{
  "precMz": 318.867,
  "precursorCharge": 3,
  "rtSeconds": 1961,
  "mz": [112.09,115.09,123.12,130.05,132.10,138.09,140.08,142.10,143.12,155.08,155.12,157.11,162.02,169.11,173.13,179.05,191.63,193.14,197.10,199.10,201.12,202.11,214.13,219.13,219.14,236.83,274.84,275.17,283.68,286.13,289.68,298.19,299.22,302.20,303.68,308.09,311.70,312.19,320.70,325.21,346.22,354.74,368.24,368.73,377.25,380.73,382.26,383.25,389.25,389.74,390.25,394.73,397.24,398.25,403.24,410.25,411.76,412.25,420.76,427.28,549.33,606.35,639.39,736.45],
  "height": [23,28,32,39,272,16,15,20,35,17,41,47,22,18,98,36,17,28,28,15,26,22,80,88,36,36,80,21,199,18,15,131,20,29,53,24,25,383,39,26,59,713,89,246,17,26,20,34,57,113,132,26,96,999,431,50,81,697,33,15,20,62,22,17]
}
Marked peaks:
| m/z | ion |
|---|---|
| 132.10 | y1 +I |
| 219.13 | y2 +S |
| 214.13 | b2 +RG |
| 410.25 | b4 +PV |
| 283.68 | b5²⁺ +R |
| 312.19 | b6²⁺ +G |
| 368.73 | b7²⁺ +I |
| 412.25 | b8²⁺ +S |
| 201.12 | y2-H2O |
| 197.10 | b2-NH3 |
| 549.33 | b5-NH3 |
| 275.17 | b5-NH3²⁺ |
| 606.35 | b6-NH3 |
| 303.68 | b6-NH3²⁺ |
| 403.24 | b8-H2O²⁺ |
| 382.26 | a4 |
| 155.08 | internal-GP |
| 112.09 | Imm-R-NH3 |
Call: RGPVRGISI
Match confidence: 99%
PTMs: none
Monoisotopic mass: 953.5770 Da
Organism: Mus musculus
Measured neutral mass: 953.579 Da

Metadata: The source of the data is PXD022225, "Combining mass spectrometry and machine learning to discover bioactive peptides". The analysed material came from Mus musculus. Sample details: material: liver; strain: C57BL/KS; genotype: Lepr db/+; health: lean control; time: age 15 weeks. No protease was used to prepare these peptides. Fragmentation = HCD.